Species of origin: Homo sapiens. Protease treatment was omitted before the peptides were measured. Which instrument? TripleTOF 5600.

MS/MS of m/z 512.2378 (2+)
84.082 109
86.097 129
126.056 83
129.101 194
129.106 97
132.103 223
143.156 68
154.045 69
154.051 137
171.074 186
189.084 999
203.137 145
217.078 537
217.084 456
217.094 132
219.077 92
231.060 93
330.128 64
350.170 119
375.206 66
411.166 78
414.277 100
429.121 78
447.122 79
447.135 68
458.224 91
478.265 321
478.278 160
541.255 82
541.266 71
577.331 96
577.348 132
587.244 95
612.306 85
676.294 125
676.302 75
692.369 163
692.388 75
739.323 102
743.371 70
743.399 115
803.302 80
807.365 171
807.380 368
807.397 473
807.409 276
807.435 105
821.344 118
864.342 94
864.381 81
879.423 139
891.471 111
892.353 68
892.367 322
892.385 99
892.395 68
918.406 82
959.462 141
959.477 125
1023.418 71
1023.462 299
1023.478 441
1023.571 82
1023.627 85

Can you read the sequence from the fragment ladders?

Precursor m/z 512.2378, charge 2+, neutral mass 1022.461 Da.

The y series is read from the C-terminus and starts from water plus a proton (19.018):
y1 132.103: +113.085 = L/I
y2 203.137: +71.034 = A
y3 350.170: +147.033 = M(+15.99)
y4 478.265: +128.095 = K
y5 577.331: +99.066 = V
y6 692.369: +115.038 = D
y7 807.397: +115.028 = D
Delta (MH+ - last y): 216.07 = a gap that may be D + T, or E + S (this step gives no order)

Beginning at a proton (1.007), read the b ions from the N-terminus:
b2 217.084: +216.077 = a gap that may be C + L/I, or D + T, or E + S (this step gives no order)
b4 447.135: +230.051 = a gap consistent with D + D
b 821.344: +374.209 = residues left unassigned
b 892.367: +71.023 = A
Between the last b ion and the whole peptide (MH+ - H2O): 113.09 = L/I

Sequence with mass gaps: <216.077>DDVKM(+15.99)AL. Leu and Ile weigh the same, so both are written L.

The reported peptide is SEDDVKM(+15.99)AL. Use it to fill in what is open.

- SE: calculated 216.075, observed 216.077
Peptide mass: 1022.459 Da (calculated).

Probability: 99%
Assignments: 84.082 imm(K-NH3); 86.097 imm(L/I); 132.103 y1; 189.084 a2; 203.137 y2; 217.084 b2; 330.128 DDV internal; 350.170 y3; 375.206 VKM(+15.99) internal; 411.166 b7++; 429.121 b4-H2O; 447.135 b4; 458.224 DDVK internal; 478.265 y4; 577.331 y5; 692.369 y6; 807.397 y7; 821.344 b7; 892.367 b8; 918.406 y8-H2O; 1023.462 precursor